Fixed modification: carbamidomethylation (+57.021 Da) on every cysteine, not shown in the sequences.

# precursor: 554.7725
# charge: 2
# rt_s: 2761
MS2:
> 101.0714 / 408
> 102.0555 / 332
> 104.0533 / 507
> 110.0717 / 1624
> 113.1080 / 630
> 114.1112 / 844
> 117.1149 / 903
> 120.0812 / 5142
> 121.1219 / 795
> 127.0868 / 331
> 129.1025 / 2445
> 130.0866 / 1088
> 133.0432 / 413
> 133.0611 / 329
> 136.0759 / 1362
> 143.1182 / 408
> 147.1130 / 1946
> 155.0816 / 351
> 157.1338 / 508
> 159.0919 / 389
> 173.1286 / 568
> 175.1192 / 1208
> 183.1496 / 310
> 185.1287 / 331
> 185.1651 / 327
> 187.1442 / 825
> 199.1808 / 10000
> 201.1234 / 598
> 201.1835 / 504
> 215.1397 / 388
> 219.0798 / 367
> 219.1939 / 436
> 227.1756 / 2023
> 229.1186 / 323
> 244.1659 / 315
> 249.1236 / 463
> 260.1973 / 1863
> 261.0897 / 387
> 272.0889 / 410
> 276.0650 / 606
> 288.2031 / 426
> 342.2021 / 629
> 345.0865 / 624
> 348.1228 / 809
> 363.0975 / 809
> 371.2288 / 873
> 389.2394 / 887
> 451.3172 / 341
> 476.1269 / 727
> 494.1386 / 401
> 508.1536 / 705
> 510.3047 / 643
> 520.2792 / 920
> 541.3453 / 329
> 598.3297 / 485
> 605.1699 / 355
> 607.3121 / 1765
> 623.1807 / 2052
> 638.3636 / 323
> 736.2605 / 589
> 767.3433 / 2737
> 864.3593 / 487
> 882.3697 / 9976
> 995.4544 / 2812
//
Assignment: LLDCSMEIK
Match probability: 99%
Share of listed intensity explained: 64%
Neutral mass: 1107.530 Da
Order taken from the database: none
Fragment matches: 199.1808: a2; 882.3697: y7; 995.4544: y8; 767.3433: y6; 129.1025: y1-H2O; 227.1756: b2; 147.1130: y1; 260.1973: y2; 607.3121: y5; 130.0866: y1-NH3; 520.2792: y4; 389.2394: y3; 371.2288: y3-H2O; 348.1228: SME internal; 363.0975: DCS internal; 508.1536: CSME internal; 342.2021: b3; 345.0865: DCS-H2O internal; 276.0650: DC internal; 201.1234: LD-CO internal; 104.0533: imm(M); 864.3593: y7-H2O; 133.0432: imm(C(cam)); 494.1386: DCSM internal; 261.0897: ME internal; 219.0798: SM internal; 102.0555: imm(E); 229.1186: LD internal

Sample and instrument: Sample species: Homo sapiens. Conditions of this sample: material: kidney tissue; method: LC-MS/MS, Q Exactive HF. The protease used was trypsin. Which fragmentation method? HCD.